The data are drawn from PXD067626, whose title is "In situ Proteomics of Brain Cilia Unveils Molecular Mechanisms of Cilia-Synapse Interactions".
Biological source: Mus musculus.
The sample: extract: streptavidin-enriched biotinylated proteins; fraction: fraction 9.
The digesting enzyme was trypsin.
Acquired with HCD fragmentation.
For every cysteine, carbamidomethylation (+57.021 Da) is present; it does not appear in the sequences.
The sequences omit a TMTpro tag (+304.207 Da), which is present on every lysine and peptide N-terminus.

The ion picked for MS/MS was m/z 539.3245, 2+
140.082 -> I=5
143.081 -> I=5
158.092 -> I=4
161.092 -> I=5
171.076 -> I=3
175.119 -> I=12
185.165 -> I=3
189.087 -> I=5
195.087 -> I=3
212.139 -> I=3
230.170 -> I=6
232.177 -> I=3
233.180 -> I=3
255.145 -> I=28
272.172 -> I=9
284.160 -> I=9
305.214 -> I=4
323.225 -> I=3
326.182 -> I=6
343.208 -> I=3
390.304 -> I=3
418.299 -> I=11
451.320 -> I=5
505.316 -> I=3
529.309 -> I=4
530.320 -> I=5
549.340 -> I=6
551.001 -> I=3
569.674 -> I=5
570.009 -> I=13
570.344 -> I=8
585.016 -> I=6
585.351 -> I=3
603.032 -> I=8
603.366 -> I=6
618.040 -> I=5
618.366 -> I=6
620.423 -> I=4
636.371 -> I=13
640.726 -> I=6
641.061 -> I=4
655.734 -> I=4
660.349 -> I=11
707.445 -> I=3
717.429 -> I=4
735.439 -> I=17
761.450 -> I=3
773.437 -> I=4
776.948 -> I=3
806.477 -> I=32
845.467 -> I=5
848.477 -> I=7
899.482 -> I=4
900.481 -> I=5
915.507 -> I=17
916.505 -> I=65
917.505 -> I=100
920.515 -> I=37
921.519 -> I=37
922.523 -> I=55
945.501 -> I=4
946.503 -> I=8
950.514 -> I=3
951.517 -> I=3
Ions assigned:
158.092 → y1-NH3
175.119 → y1
255.145 → y2-NH3
272.172 → y2
305.214 → tag ion
326.182 → y3-NH3
343.208 → y3
390.304 → a1
418.299 → b1
529.309 → y5
530.320 → parent-H2O(2+)
549.340 → b2
618.366 → b3-H2O
636.371 → b3
660.349 → y6
707.445 → a4
717.429 → b4-H2O
735.439 → b4
806.477 → b5
Top hit: LMSVAPR [99%]
Chemical formula: C41[13C]7H85N11[15N]2O12S; Precursor error: +0.7 ppm; Explained intensity: 27%; Bonds covered: 6 of 6; Source protein: 4-aminobutyrate aminotransferase, mitochondrial (Abat, P61922); Taxon: Mus musculus; Residues the ladder does not order: none